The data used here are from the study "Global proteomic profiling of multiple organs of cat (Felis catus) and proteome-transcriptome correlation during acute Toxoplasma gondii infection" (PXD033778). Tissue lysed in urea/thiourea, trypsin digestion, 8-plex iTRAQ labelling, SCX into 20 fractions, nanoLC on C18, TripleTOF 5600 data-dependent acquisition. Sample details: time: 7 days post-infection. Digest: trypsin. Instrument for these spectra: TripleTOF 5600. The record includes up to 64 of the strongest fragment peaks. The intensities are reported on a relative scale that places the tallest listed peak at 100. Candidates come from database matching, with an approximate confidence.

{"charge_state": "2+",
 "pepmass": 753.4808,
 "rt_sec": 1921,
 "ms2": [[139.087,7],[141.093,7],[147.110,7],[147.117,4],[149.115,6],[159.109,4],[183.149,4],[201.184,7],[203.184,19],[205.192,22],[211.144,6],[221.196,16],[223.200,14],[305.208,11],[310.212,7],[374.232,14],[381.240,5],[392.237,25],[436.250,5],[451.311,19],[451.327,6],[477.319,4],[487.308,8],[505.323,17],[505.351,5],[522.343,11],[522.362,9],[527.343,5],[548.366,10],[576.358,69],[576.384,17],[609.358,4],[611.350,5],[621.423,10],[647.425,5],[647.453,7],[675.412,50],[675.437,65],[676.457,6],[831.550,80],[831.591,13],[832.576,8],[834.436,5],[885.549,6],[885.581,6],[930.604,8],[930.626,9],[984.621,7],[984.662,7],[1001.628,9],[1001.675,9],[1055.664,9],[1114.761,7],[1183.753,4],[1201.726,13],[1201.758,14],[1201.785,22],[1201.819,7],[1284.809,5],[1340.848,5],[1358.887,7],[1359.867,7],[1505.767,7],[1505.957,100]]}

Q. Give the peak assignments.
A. intact tag 305.208, VPI internal 310.212, b1 392.237, y1 451.311, b2-H2O 487.308, b2 505.323, y2 522.362, a3 548.366, b3 576.358, y3 621.423, b4 675.437, y5 831.550, b6 885.581, y6 930.626, b7 984.621, y7 1001.675, b8 1055.664, y8 1114.761

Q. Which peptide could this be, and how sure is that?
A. (itraq8)-SLAVPIVAK(itraq8) (high)

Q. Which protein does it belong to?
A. Titin (TTN, A0ABI8A553), residues 25359 to 25367.

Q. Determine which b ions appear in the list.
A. b1, b2, b3, b4, b6, b7 and b8.